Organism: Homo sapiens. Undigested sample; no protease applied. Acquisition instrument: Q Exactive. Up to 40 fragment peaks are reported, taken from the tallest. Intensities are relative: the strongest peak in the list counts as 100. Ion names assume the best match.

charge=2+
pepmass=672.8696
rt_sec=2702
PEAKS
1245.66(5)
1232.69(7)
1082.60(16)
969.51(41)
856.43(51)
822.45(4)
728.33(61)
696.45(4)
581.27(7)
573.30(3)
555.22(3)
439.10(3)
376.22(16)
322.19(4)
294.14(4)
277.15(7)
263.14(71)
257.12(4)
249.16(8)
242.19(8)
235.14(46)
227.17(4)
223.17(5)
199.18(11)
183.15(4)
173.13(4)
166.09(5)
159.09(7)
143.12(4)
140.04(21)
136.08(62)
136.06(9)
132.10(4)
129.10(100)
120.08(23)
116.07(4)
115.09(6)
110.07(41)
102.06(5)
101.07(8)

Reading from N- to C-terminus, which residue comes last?
That is phenylalanine (F).

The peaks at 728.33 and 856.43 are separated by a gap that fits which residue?
The residue mass of lysine (K) is 128.09, which matches the gap of 128.10.

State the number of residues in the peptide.
Length: 11 residues.

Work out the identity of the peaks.
- 102.06: Imm-E
- 120.08: Imm-F
- 136.08: Imm-Y
- 166.09: y1
- 199.18: int. IL-28
- 227.17: int. IL
- 235.14: a2
- 242.19: int. LK
- 249.16: int. YI-28
- 263.14: b2
- 277.15: int. YI
- 322.19: y2
- 376.22: b3
- 728.33: y6
- 856.43: y7
- 969.51: y8
- 1082.60: y9
- 1245.66: y10

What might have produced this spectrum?
VYILKGGYERF
Confidence in the match: 0.99
Other contenders: -

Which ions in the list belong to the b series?
b2 and b3.

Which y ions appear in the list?
y1, y2, y6, y7, y8, y9 and y10.

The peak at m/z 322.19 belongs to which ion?
That's y2 at m/z 322.19, in other words the last 2 residues (RF), charge 1+.

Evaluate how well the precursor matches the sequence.
The error is +0.7 ppm, given a calculated m/z of 672.8692.